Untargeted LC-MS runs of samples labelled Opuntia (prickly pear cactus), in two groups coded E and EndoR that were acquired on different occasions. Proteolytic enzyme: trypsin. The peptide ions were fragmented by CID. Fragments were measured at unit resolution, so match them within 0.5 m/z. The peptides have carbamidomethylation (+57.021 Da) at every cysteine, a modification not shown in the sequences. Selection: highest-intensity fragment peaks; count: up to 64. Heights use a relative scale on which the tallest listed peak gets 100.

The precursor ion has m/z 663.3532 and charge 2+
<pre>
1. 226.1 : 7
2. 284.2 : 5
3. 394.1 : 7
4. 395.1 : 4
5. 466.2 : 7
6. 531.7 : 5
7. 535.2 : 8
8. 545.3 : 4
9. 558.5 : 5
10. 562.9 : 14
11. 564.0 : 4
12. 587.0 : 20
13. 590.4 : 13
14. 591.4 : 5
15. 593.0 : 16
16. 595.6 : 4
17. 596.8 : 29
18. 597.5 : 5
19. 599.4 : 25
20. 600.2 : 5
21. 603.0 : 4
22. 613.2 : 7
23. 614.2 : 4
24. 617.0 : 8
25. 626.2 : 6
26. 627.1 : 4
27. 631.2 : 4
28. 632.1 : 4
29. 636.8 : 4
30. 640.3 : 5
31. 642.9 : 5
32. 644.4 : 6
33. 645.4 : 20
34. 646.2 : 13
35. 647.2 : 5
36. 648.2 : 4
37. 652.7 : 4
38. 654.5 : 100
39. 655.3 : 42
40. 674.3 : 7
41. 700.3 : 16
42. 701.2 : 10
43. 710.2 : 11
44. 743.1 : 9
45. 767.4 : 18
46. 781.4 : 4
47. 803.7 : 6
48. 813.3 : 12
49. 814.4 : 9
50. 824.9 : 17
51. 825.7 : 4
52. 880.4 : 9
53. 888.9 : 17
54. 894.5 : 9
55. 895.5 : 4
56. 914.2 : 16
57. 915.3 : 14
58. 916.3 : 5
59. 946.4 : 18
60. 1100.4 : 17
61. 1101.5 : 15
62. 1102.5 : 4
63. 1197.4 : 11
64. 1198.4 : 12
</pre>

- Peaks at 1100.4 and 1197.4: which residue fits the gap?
  Spacing 97.0 -> proline (P), residue mass 97.1.

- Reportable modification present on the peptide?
  No, none to report.

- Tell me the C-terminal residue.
  R, that is, arginine.

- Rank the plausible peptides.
  KPWTLSFSFGR
Posterior probability: 99%

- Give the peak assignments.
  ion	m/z
b(2)	226.1
b(3)-H2O	394.1
y(4)	466.2
y(10)^2+	599.4
y(5)	613.2
b(5)	626.2
parent-H2O^2+	654.5
y(6)	700.3
y(7)	813.3
y(8)	914.2
y(9)	1100.4
y(9) isotope	1101.5
y(10)	1197.4

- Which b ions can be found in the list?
  b2 and b5.

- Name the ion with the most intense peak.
  The signal at m/z 654.5 is annotated parent-H2O^2+: the whole peptide after loss of water.

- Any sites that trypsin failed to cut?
  Count: 0.